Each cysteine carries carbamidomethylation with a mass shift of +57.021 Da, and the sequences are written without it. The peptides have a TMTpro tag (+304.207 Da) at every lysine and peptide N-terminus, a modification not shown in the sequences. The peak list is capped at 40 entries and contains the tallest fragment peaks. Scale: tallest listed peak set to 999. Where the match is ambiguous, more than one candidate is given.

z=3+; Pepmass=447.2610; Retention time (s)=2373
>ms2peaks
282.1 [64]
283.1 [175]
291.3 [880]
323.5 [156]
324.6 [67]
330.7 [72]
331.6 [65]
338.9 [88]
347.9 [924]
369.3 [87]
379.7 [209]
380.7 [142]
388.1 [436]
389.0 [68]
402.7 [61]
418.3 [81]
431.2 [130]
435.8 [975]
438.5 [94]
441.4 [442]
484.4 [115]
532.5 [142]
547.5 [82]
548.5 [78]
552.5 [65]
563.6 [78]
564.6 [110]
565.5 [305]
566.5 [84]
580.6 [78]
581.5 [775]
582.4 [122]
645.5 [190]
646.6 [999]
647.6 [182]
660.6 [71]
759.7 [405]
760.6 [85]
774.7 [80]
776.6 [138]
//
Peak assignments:
  369.3 y3 +GHR
  484.4 y4 +D
  581.5 y5 +P
  291.3 y5^2+
  347.9 y6^2+ +I
  418.3 b1 +I
  646.6 b3 +LD
  759.7 b4 +I
  338.9 y6-18^2+
  441.4 prec-18^3+
  582.4 y5 isotope
  647.6 b3 isotope
  760.6 b4 isotope
Sequences that fit:
1. ILDIPDGHR (high, 95%)
Molecular formula: C53[13C]7H99N15[15N]2O17; Precursor mass error: +2.3 ppm; Share of listed intensity explained: 55%; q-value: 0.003; Source protein: Protein FAM117A (FAM117A, Q9C073); Protein's organism: Homo sapiens; Measured neutral mass: 1338.761 Da; Order not shown by the fragments: L2-D3, G7-R9

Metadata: Organism of origin: Homo sapiens. Recorded for this sample: strain: Ramos; material: cells. The protease used was trypsin. Fragment ions were generated by CID. The fragment scans are low resolution (about ±0.5 m/z).